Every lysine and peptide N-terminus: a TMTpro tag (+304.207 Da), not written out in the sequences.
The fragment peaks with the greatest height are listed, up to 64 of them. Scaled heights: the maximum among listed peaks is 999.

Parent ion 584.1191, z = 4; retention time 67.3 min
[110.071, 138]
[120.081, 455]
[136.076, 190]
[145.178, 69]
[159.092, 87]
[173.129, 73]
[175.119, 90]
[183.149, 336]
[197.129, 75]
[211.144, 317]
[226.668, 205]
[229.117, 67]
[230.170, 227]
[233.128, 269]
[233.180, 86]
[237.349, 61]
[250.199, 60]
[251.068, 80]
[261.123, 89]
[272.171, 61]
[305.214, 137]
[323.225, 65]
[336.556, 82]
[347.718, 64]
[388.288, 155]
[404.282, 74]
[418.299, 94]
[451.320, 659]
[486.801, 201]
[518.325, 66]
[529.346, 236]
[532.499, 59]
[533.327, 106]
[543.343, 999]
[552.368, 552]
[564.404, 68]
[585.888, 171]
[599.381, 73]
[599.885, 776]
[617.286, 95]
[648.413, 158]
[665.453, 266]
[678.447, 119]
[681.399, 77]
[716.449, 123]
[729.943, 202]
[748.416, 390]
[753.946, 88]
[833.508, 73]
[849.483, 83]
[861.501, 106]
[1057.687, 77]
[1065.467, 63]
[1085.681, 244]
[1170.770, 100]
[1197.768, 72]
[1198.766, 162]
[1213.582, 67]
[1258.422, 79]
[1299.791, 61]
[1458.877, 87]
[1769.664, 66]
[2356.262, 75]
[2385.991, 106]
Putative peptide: RFPVAPLIPYPLITK (confidence 0.99)
Chemical formula: C102[13C]14H187N21[15N]4O24
Error: -2.5 ppm
Bond coverage: 8 of 14
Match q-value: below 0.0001
Protein match: RNA-binding protein 25 (RBM25, P49756)
Residues: 247-261
Neutral mass: 2332.447 Da
Residues whose order the peaks leave open: R1-P6, P11-L12
Labelled peaks:
ion	m/z
y1 +K	451.320
y2 +T	552.368
y3 +I	665.453
b6^2+	486.801
b7 +L	1085.681
b7^2+	543.343
b8 +I	1198.766
b8^2+	599.885
b9^2+ +P	648.413
b10 +Y	1458.877
b10^2+	729.943
a7	1057.687
a8	1170.770
internal PL-28	183.149
internal PV	197.129
internal PL	211.144
internal PY-28	233.128
internal PY	261.123
internal PLIPYP	681.399
immonium F	120.081
immonium Y	136.076
tag ion	305.214

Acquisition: Species of origin: Homo sapiens. The sample: strain: LNCaP; material: nuclear lysate. The proteins were cleaved with trypsin. Precursors were fragmented using HCD; instrument: Orbitrap Exploris 480.